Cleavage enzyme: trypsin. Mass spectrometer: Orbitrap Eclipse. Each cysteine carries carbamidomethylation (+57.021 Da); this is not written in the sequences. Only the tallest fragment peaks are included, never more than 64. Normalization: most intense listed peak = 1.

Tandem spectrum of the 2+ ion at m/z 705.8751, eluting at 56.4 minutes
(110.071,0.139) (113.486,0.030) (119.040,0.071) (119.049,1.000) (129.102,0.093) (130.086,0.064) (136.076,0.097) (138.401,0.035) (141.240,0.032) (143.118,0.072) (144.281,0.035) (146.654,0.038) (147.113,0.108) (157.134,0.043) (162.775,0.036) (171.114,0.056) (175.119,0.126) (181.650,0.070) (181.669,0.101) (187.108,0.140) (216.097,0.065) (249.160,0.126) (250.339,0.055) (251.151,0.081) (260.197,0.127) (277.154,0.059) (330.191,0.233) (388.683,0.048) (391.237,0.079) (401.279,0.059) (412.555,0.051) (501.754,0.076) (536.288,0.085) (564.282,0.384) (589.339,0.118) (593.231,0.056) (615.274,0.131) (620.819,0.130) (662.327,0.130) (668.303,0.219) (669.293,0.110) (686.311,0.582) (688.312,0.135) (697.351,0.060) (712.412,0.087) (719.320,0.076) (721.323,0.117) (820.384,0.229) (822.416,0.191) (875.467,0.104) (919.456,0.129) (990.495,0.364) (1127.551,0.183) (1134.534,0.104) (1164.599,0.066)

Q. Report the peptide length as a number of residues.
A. The peptide is 13 residues long.

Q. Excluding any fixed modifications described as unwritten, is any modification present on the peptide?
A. Nope.

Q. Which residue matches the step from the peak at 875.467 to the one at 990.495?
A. Delta = 115.028; match: aspartate (D) (residue mass 115.027).

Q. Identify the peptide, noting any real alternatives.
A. {"AVLHDTANPTMLK": "confident"}

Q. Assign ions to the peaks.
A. 564.282 y10++, 990.495 y9+, 822.416 b8+, 1127.551 y10+, 110.071 immonium H, 620.819 y11++, 919.456 b9+, 260.197 y2+, 589.339 y5+, 147.113 y1+, 875.467 y8+, 1134.534 b11-NH3+, 129.102 y1-H2O+, 536.288 b5+, 391.237 y3+, 501.754 b10-H2O++, 143.118 a2+, 130.086 y1-NH3+, 697.351 precursor-NH3++, 171.114 b2+